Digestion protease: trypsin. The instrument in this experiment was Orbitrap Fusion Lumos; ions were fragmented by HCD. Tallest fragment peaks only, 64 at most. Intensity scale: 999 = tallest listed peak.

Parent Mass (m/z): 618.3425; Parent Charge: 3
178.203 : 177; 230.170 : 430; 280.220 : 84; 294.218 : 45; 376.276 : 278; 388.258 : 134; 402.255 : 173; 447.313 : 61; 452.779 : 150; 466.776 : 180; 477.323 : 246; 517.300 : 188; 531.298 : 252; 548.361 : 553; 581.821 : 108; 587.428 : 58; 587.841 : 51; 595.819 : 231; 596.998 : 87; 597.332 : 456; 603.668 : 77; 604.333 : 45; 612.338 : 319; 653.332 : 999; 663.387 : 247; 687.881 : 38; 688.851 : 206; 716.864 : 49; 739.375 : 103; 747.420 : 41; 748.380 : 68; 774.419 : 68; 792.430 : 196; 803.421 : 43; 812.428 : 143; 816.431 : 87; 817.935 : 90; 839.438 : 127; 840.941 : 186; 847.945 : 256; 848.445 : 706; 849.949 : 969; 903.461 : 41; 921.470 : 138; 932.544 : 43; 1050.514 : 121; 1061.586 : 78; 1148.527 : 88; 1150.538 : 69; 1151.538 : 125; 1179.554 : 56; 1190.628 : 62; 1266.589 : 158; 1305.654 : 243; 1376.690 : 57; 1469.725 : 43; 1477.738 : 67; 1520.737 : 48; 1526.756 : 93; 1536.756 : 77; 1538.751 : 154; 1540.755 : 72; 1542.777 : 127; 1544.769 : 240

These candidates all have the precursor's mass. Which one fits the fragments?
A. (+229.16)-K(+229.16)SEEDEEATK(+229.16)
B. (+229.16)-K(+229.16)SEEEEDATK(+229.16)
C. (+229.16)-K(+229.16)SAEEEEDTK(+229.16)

Candidate B. Matched b and y ions stand at 18 for A, 24 for B and 10 for C.

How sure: confident
Peak annotations:
whole tag 230.170
b1²⁺ 294.218
y1 376.276
b3²⁺ 402.255
b4²⁺ 466.776
y2 477.323
b5²⁺ 531.298
y3 548.361
b1 587.428
b6²⁺ 595.819
parent-H2O³⁺ 612.338
b7²⁺ 653.332
y4 663.387
b8²⁺ 688.851
b9²⁺ 739.375
y5-H2O 774.419
y5 792.430
y6-H2O 903.461
y6 921.470
b4 932.544
y7 1050.514
b5 1061.586
y8 1179.554
b6 1190.628
y9 1266.589
b7 1305.654
b8 1376.690
b9 1477.738